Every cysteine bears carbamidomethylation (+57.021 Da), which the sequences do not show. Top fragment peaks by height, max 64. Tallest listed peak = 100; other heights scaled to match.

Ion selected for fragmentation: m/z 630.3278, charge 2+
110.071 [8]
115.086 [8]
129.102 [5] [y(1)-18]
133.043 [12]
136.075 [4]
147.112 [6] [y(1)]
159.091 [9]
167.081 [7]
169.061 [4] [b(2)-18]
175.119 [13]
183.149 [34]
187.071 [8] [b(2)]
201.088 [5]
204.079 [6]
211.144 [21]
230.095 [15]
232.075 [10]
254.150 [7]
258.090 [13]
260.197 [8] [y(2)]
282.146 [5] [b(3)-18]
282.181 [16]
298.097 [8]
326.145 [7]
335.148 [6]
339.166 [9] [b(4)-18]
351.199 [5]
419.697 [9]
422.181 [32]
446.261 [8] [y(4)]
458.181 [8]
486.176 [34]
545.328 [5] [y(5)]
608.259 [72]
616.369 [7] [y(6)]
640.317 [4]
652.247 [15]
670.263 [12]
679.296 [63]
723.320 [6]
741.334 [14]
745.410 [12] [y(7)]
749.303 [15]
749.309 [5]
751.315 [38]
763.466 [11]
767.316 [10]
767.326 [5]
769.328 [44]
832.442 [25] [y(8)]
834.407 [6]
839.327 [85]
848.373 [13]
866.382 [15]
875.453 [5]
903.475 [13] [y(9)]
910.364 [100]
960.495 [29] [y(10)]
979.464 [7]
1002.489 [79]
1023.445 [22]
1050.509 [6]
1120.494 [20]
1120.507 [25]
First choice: EGLGASEAVADIK
How sure: 90%
PTMs: none | Chemical formula: C53H90N14O21 | Monoisotopic mass: 1258.6405 Da | Mass error: +0.4 ppm | Backbone bonds with an ion: 10 of 12
Likely also present: STHCPSVPLACAWSCR, 3+, precursor 630.28. Ions: y(1) 175.12, b(3) 326.15, y(2) 335.15, y(3) 422.18, b(4) 486.18, y(4) 608.26, b(6) 670.26, y(5) 679.30, b(7) 769.33, y(6) 839.33, b(8) 866.38, y(7) 910.36, b(9) 979.46, y(8) 1023.45, b(10) 1050.51, y(9) 1120.51

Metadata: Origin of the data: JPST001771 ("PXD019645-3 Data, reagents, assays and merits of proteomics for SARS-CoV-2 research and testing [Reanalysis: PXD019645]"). Recorded for this sample: material: cells. Enzymatic digestion was performed using trypsin. MS instrument: Orbitrap Fusion Lumos.